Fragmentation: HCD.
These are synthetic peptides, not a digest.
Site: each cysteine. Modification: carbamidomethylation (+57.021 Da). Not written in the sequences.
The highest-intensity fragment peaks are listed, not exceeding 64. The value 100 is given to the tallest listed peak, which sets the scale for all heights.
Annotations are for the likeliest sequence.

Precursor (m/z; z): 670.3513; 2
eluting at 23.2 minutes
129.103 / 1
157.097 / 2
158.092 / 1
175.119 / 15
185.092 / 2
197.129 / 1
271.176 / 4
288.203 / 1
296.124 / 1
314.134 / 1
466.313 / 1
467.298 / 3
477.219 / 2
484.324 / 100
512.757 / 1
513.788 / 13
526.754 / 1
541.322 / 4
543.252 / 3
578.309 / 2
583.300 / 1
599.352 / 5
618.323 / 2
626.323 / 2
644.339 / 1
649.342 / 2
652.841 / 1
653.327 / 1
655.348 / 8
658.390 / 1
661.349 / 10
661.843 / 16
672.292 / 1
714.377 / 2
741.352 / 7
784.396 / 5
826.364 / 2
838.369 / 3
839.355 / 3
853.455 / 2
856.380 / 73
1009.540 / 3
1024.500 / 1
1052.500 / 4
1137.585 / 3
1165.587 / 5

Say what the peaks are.
175.119 (y1) | 288.203 (y2) | 484.324 (y4) | 599.352 (y5) | 714.377 (y6) | 513.788 (y9 2+) | 578.309 (y10 2+) | 185.092 (b2) | 314.134 (b3) | 626.323 (b6) | 741.352 (b7) | 856.380 (b8) | 477.219 (b9 2+) | 1052.500 (b10) | 526.754 (b10 2+) | 1165.587 (b11) | 583.300 (b11 2+) | 158.092 (y1-NH3) | 271.176 (y2-NH3) | 466.313 (y4-H2O) | 467.298 (y4-NH3) | 853.455 (y7-NH3) | 1009.540 (y9-NH3) | 618.323 (y11-NH3 2+) | 296.124 (b3-H2O) | 838.369 (b8-H2O) | 839.355 (b8-NH3) | 157.097 (a2) | 1024.500 (a10) | 1137.585 (a11) | 661.349 (parent-H2O 2+) | 661.843 (parent-NH3 2+) | 197.129 (internal-PV)

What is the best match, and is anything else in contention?
SPEGVRDDPVLR
Assignment confidence: 99%
Could also be: nothing close

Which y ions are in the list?
y1, y2, y4, y5, y6, y9 and y10.